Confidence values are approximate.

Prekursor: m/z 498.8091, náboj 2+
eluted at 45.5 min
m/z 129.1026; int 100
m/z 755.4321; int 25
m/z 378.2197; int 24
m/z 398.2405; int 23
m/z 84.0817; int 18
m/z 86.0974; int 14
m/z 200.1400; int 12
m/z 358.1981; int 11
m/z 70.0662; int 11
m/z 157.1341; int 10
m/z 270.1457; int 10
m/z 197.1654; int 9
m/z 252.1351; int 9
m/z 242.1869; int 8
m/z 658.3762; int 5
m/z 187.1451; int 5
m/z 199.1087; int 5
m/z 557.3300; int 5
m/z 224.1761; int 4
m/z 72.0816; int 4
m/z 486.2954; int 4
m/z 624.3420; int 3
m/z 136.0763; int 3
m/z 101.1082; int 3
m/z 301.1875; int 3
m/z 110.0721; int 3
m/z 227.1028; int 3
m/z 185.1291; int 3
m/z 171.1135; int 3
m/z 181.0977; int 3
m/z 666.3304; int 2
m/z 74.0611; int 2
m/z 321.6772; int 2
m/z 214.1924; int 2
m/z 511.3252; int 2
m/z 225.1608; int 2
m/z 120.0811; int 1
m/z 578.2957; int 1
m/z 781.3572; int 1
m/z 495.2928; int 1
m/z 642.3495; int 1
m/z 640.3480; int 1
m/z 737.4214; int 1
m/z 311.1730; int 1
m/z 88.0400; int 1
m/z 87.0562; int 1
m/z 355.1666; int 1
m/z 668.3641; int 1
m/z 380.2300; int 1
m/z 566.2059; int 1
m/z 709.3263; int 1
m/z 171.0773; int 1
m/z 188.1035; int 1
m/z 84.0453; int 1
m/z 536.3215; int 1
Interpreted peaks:
y3 358.1981
y4 486.2954
y5 557.3300
y6 658.3762
y7 755.4321
y7^2+ 378.2197
b2 242.1869
b5 511.3252
y7-H2O 737.4214
b2-H2O 224.1761
b2-NH3 225.1608
a1 101.1082
a2 214.1924
int. PTA-H2O 252.1351
int. PTA 270.1457
int. TAK 301.1875
int. PTAK 398.2405
int. PTAKP 495.2928
immonium P 70.0662
immonium T 74.0611
immonium E-H2O 84.0453
immonium K-NH3 84.0817
immonium L/I 86.0974
Call: KIPTAKPEL
Estimated confidence: 0.99
Mods: none; Calculated monoisotopic mass: 995.6015 Da; Mass error: +2.1 ppm; Matched intensity: 50%; Bond coverage: 5 of 8; From protein: RNA-binding protein 25 (RBM25, P49756)

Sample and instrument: Species: Homo sapiens. Sample details: extract: MHC class I immunoprecipitated peptides. Enzyme field: none; sample not digested. Run on orbitrap.